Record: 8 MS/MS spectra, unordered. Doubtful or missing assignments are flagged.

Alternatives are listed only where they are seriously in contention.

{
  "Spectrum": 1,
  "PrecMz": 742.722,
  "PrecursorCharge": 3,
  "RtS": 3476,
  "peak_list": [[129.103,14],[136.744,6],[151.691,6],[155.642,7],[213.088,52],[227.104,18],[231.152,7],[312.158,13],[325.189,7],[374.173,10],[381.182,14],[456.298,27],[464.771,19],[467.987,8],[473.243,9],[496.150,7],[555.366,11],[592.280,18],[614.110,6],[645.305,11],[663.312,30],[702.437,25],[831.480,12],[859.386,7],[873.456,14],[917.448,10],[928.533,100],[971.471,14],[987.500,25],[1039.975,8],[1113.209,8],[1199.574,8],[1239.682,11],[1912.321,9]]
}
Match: APGGPPADPLNPDVPEFVPLAR - good
Molecular formula: C102H156N26O30
Bond coverage: 9 of 21
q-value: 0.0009
Protein: La-related protein 1-like (LOC113508673, A0A7E5X2W4)
Observed mass: 2225.144 Da
Assigned peaks: y4 at 456.298, y5 at 555.366, y6 at 702.437, y7 at 831.480, y8 at 928.533, y8^2 at 464.771, y11 at 1239.682, b8 at 663.312, b10 at 873.456, b11 at 987.500, b13 at 1199.574, b8-18 at 645.305, internal-DP at 213.088, internal-PE at 227.104, internal-PDV at 312.158, internal-PLN at 325.189, internal-PEF at 374.173, internal-PPAD at 381.182, internal-VPEF at 473.243

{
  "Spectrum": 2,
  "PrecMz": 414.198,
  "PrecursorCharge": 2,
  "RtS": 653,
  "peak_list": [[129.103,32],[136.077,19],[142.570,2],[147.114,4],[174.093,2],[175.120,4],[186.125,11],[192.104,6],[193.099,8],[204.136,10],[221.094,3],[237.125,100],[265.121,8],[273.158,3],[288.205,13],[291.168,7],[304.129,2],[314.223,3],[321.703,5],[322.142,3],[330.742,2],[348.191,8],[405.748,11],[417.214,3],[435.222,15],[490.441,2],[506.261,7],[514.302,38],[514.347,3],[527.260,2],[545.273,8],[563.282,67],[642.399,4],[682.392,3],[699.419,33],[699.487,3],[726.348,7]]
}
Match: TYGASGSGK - firm
Molecular formula: C34H54N10O14
Bond coverage: 8 of 8
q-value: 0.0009
Protein: Kinesin-like protein KIF20B isoform X1 (LOC113499871, A0A7E5W7P1)
Observed mass: 826.381 Da
Assigned peaks: y1 at 147.114, y2 at 204.136, y3 at 291.168, y4 at 348.191, y5 at 435.222, y6 at 506.261, y7 at 563.282, y8 at 726.348, b2 at 265.121, b3 at 322.142, y1-18 at 129.103, y2-18 at 186.125, y3-18 at 273.158, y5-18 at 417.214, y7-18 at 545.273, b3-18 at 304.129, a2 at 237.125, internal-YG-28 at 193.099, internal-YG at 221.094, Imm-Y at 136.077

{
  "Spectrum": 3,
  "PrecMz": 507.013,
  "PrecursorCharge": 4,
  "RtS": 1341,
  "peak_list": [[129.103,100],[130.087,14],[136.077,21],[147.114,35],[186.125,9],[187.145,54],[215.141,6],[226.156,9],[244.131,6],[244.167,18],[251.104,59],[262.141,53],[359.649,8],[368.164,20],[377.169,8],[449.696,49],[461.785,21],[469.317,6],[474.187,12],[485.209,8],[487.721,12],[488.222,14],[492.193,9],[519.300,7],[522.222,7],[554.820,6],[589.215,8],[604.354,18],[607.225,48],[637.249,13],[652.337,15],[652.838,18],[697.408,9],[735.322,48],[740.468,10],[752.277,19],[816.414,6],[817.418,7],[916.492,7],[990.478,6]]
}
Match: AGSC(cam)GAQSVVAN(deam)ARPRPTPK - good
Molecular formula: C83H141N29O28S
Bond coverage: 7 of 19
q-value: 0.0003
Protein: La-related protein 1-like (LOC113508673, A0A7E5X2W4)
Observed mass: 2024.023 Da
Assigned peaks: y1 at 147.114, y2 at 244.167, y8^2 at 461.785, y9^2 at 519.300, y10^2 at 554.820, y11^2 at 604.354, y13^2 at 697.408, y1-18 at 129.103, y1-17 at 130.087, y2-18 at 226.156

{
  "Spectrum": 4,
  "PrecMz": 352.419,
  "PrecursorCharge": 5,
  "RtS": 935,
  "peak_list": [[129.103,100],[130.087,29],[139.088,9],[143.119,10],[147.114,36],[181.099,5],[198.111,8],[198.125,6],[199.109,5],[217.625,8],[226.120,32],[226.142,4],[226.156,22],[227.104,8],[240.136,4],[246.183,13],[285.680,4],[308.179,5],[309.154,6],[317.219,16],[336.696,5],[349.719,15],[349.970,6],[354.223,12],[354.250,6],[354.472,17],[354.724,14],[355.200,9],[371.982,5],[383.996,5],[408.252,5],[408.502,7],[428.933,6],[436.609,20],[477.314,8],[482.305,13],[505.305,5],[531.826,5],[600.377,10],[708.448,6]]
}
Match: KN(-nh3)PKPEKPKKPSVAVK - speculative
Observed mass: 1757.059 Da
Assigned peaks: y1 at 147.114, y2 at 246.183, y3 at 317.219, y6 at 600.377, y9^2 at 477.314, y12^3 at 436.609, b2 at 226.120, y1-18 at 129.103, y1-17 at 130.087, b4-17^2 at 217.625, a2 at 198.125, internal-KPK at 354.250, internal-KPE at 355.200, internal-PEKPKK at 708.448

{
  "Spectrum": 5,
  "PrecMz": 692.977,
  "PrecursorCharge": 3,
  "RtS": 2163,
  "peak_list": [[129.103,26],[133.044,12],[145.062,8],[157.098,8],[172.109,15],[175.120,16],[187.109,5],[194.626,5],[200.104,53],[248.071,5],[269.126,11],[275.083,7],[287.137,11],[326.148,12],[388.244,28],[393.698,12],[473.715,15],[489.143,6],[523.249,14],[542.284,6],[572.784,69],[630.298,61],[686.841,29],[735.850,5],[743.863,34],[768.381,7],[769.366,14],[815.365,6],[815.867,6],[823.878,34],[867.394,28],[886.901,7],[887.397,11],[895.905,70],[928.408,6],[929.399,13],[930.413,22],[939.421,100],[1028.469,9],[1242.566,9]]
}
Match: (carb)-GVSGSC(cam)NIDVVC(cam)PEGDGRR - good
Molecular formula: C80H133N29O32S2
Bond coverage: 13 of 18
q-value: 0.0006
Protein: Protease 1 (P15636)
Observed mass: 2075.909 Da
Assigned peaks: y1 at 175.120, y3 at 388.244, y3^2 at 194.626, y7^2 at 393.698, y8^2 at 473.715, y9^2 at 523.249, y10^2 at 572.784, y11^2 at 630.298, y12^2 at 686.841, y13^2 at 743.863, y14^2 at 823.878, y15^2 at 867.394, y16^2 at 895.905, y17^2 at 939.421, b2 at 200.104, b3 at 287.137, y5-18 at 542.284, y7-18 at 768.381, y7-17 at 769.366, y8-18 at 928.408, y8-17 at 929.399, y9-17 at 1028.469, y11-17 at 1242.566, y14-17^2 at 815.365, y16-18^2 at 886.901, y16-17^2 at 887.397, y17-18^2 at 930.413, b3-18 at 269.126, b4-18 at 326.148, a2 at 172.109, internal-SG at 145.062, internal-VS at 187.109, internal-SC(cam) at 248.071, internal-C(cam)N at 275.083, Imm-C(cam) at 133.044, y14-17^2 iso1 at 815.867

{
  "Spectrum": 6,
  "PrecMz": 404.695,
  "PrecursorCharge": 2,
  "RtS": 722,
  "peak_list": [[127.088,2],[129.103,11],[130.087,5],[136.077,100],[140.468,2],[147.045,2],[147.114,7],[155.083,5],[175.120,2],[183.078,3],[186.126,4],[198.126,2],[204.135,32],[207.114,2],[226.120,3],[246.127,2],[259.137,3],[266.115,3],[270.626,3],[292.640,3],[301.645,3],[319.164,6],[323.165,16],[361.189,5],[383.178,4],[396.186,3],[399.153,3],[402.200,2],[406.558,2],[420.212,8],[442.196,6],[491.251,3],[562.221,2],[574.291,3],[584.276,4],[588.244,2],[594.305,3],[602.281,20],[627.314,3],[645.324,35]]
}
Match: YAT(-h2o)ATDGK - good
Molecular formula: C35H53N9O13
Bond coverage: 7 of 7
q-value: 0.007
Protein: Large ribosomal subunit protein uL15 (LOC113508582, A0A7E5X521)
Observed mass: 807.375 Da
Assigned peaks: y1 at 147.114, y2 at 204.135, y3 at 319.164, y4 at 420.212, y5 at 491.251, y5^2 at 246.127, y6 at 574.291, y7 at 645.324, y7^2 at 323.165, y1-18 at 129.103, y1-17 at 130.087, y2-18 at 186.126, y4-18 at 402.200, y7-18 at 627.314, a2 at 207.114, p-17^2 at 396.186, internal-AT(-h2o)-28 at 127.088, internal-AT(-h2o) at 155.083, internal-AT(-h2o)A at 226.120, Imm-Y at 136.077

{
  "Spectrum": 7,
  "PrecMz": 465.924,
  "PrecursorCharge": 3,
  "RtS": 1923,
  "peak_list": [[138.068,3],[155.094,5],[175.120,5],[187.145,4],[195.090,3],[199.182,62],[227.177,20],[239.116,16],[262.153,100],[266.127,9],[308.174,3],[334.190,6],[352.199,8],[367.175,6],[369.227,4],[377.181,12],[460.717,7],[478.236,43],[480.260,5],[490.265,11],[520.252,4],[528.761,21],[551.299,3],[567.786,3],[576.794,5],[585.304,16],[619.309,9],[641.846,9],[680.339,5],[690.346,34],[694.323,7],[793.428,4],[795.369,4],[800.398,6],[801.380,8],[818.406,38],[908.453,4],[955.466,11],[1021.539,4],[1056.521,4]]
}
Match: LLLTHQAEIN(deam)SR - firm
Molecular formula: C60H102N18O20
Bond coverage: 11 of 11
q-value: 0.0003
Protein: Ankyrin repeat domain-containing protein 17 isoform X1 (LOC113496677, A0A7E5VUF2)
Observed mass: 1394.750 Da
Assigned peaks: y1 at 175.120, y2 at 262.153, y3 at 377.181, y4 at 490.265, y5 at 619.309, y6 at 690.346, y7 at 818.406, y8 at 955.466, y8^2 at 478.236, y9 at 1056.521, y9^2 at 528.761, y10^2 at 585.304, y11^2 at 641.846, b2 at 227.177, y7-18 at 800.398, y7-17 at 801.380, y9-17^2 at 520.252, y10-17^2 at 576.794, a2 at 199.182, internal-TH at 239.116, internal-HQ at 266.127, internal-LTH-18 at 334.190, internal-LTH at 352.199, internal-THQ at 367.175, internal-LTHQ at 480.260

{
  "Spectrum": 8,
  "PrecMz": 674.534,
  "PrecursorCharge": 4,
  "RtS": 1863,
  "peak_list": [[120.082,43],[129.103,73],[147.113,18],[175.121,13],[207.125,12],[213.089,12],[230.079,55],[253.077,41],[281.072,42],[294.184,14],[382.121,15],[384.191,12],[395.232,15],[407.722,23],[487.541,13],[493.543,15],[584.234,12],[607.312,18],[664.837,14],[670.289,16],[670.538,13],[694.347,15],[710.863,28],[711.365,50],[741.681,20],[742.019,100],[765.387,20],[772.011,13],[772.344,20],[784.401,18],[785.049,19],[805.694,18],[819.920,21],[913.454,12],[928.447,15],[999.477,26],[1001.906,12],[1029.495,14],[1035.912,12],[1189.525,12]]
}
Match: C(pyrocam)HTGERPYQC(cam)PHC(cam)TYASPDTFK - fair
Observed mass: 2694.107 Da
Assigned peaks: y1 at 147.113, y2 at 294.184, y3 at 395.232, y5 at 607.312, y6 at 694.347, y7 at 765.387, y8 at 928.447, y9 at 1029.495, y10 at 1189.525, y19^3 at 772.011, y20^3 at 805.694, b2 at 281.072, b3 at 382.121, y1-18 at 129.103, b17-18^2 at 1035.912, a2 at 253.077, Imm-F at 120.082, y19^3 iso1 at 772.344

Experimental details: Organism: Trichoplusia ni. Complexes overexpressed in High Five cells, purified by HisTrap and size-exclusion chromatography; in-solution urea denaturation, DTT/IAA, digestion with trypsin, LysC or AspN (semi-specific N-terminal search); Orbitrap Exploris 480. Enzyme used for proteolysis: trypsin. MS2 spectra: HCD, acquired on Orbitrap Exploris 480.